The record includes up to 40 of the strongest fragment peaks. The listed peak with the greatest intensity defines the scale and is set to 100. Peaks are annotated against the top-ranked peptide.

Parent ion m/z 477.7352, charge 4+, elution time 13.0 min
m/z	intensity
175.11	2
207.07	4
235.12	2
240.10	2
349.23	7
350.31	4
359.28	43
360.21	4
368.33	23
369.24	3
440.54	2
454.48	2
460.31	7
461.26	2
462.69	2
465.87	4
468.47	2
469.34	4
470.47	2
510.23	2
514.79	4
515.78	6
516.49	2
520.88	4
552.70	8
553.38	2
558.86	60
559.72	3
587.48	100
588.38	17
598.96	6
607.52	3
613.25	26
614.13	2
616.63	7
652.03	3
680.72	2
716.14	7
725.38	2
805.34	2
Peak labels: [(349.23, "y3"), (368.33, "y6^2"), (515.78, "y13^3"), (558.86, "y14^3"), (613.25, "y15^3"), (587.48, "b10^2"), (652.03, "b11^2"), (207.07, "a2"), (552.70, "y9^2 or y14-H2O^3")]
Peptide candidates:
1. AYEIGRDRPDEKESSR - very high, 99%
Modifications: none | Monoisotopic mass: 1906.9133 Da | Mass error: -0.8 ppm | Share of listed intensity explained: 61% | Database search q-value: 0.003 | From protein: Uncharacterized protein YvdC (yvdC, O32263) | Taxon: Bacillus subtilis | Measured neutral mass: 1906.912 Da

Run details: The biological source of the sample is Bacillus subtilis subsp. subtilis str. 168. Experimental condition: strain: 168 trp+; material: cells (intracellular proteins); extract: Arg-C digest; method: LTQ Orbitrap Elite, CID. Spectra were acquired by CID fragmentation. Low-resolution MS/MS; allow 0.5 m/z on fragment masses.